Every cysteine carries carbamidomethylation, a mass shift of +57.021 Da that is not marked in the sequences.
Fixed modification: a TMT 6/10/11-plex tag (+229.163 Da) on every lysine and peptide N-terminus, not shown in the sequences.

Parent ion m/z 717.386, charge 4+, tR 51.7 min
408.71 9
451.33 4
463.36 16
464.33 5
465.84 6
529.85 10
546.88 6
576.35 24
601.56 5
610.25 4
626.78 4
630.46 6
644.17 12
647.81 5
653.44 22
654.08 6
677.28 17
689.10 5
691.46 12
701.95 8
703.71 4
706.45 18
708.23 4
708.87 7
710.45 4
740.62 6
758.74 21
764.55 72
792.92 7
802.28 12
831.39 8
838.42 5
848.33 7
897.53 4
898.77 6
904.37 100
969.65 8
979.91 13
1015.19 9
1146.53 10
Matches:
1. KQTIENSQGAYQEAFDISK, carrying a sodium ion in place of a proton (+21.982 Da) at an undetermined site 90%
Protein: 14-3-3 protein theta (Ywhaq, P68254); Species: Mus musculus; Observed mass: 2865.515 Da
Peak labels:
- b3(2+), 408.71
- y2, 463.36
- y2 iso1, 464.33
- b5(2+), 529.85
- y3, 576.35
- b7(2+), 630.46
- y4, 691.46
- y11(2+), 740.62
- b10(2+), 758.74
- y5, 838.42
- b12(2+), 904.37
- y15(2+), 969.65
- b13(2+), 979.91
- b14(2+), 1015.19
- b16(2+), 1146.53

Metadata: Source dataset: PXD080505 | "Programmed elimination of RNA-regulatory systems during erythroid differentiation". The study covers Homo sapiens and Mus musculus. Sample details: material: sorted blood reticulocytes; method: TMT multiplexed, SPS-MS3 with FAIMS; fraction: BPRP fraction 07. Protein digestion was performed with trypsin. Dissociation method: CID. The fragment scans are low resolution (about ±0.5 m/z).